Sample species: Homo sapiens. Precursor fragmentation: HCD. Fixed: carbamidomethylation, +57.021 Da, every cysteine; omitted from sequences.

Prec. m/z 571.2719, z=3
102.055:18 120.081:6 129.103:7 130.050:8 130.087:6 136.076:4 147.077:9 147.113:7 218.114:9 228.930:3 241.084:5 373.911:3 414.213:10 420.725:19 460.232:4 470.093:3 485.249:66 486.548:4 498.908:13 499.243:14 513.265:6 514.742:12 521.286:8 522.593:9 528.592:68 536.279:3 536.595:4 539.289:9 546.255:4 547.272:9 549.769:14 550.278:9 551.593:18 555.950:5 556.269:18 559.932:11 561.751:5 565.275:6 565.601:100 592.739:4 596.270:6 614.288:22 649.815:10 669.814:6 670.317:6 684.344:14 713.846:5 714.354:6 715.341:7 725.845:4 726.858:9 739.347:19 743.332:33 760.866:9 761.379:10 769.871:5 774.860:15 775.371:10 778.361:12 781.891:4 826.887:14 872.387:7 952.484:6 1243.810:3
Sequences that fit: {"REQAEEERYFRAQ": 0.90}
PTMs: none
Chemical formula: C72H110N24O25
Theoretical neutral mass: 1710.8074 Da
Error: -7.9 ppm
Matched intensity: 59%
Cleavages seen: 12 of 12
Protein: ATPase inhibitor, mitochondrial (ATP5IF1, Q9UII2)
Position in protein: 50-62
Taxon: Homo sapiens
Residues whose order the peaks leave open: none
Labelled peaks:
ion	m/z
y1+	147.08
y2+	218.11
y4+	521.29
y5+	684.34
y6++	420.73
y8++	549.77
y10++	649.82
y11++	713.85
y12++	778.36
b3+	414.21
b4+	485.25
b5+	614.29
b6+	743.33
b7+	872.39
b8++	514.74
b9++	596.27
b10++	669.81
y1-NH3+	130.05
b11-NH3++	739.35
b12-NH3++	774.86
a6+	715.34
parent-H2O+++	565.28
parent-NH3+++	565.60
immonium E	102.06
immonium F	120.08
immonium Y	136.08
b10++ isotope	670.32
y11++ isotope	714.35